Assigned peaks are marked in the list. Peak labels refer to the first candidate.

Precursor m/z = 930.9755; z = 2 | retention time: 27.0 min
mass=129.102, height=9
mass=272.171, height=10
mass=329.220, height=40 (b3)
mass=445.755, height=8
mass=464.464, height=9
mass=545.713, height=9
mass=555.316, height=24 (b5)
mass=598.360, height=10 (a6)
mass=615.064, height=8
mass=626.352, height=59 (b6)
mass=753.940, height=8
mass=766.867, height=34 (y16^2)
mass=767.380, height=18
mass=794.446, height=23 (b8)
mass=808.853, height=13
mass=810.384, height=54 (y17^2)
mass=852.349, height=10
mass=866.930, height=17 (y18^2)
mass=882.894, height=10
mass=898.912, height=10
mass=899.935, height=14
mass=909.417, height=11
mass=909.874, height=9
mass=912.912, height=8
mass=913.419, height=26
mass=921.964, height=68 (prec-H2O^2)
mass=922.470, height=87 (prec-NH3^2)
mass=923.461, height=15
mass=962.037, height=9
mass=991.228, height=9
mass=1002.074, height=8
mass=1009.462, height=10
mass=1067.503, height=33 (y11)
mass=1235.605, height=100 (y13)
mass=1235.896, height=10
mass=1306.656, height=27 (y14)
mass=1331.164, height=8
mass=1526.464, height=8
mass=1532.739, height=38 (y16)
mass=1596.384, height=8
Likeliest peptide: KLSPEAPAPSSATFGSTGR
Estimated probability: 0.90
Lower-ranked matches: -
Molecular formula: C80H129N23O28; Theoretical neutral mass: 1859.9377 Da; Precursor mass error: -0.7 ppm; Observed mass: 1859.936 Da; Residues whose order the peaks leave open: P4-E5, P7-A8, P9-R19

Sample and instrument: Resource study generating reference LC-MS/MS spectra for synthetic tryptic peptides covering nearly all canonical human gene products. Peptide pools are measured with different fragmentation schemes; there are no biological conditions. Conditions of this sample: run type: standard. Tandem mass spectra were obtained by HCD. The peptides are synthetic standards.